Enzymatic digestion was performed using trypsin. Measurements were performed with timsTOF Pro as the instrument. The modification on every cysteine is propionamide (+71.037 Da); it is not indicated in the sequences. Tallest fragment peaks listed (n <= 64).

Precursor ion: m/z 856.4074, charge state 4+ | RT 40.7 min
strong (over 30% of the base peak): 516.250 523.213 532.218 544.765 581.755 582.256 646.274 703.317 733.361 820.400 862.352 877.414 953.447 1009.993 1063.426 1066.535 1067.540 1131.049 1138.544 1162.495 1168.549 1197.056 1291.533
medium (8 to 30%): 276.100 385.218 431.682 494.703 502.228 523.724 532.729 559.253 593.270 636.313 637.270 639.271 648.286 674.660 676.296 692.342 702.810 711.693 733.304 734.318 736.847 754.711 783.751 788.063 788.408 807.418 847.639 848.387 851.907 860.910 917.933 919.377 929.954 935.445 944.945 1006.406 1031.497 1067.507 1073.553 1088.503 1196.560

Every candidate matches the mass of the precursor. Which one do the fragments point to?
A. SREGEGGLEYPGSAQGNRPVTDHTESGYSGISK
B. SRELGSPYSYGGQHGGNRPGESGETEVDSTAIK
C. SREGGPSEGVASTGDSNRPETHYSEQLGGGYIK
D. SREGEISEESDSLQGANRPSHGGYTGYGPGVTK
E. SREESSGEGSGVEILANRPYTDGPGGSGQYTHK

E (SREESSGEGSGVEILANRPYTDGPGGSGQYTHK).

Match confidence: firm, 99%
Assignments: 1063.426 b(11), 1009.993 y(19)++, 953.447 y(18)++, 646.274 b(13)++, 1131.049 y(21)++, 523.213 b(11)-H2O++, 516.250 y(10)++, 1162.495 b(12), 582.256 b(12)++ M+1, 820.400 y(7), 544.765 y(11)++, 733.361 y(6), 532.218 b(11)++, 1066.535 y(20)++, 1291.533 b(13), 581.755 b(12)++, 862.352 b(8), 877.414 y(8), 637.270 b(13)-H2O++, 919.377 b(9), 1006.406 b(10), 431.682 b(8)++, 676.296 b(6), 917.933 y(17)++, 860.910 y(16)++, 734.318 y(14)++, 593.270 y(12)-H2O++, 1031.497 y(10), 733.304 b(7), 702.810 b(14)++, 944.945 y(18)-NH3++, 1088.503 y(11), 1196.560 b(23)++, 494.703 b(10)-H2O++, 502.228 b(4), 385.218 y(3), 929.954 b(18)++, 851.907 b(17)++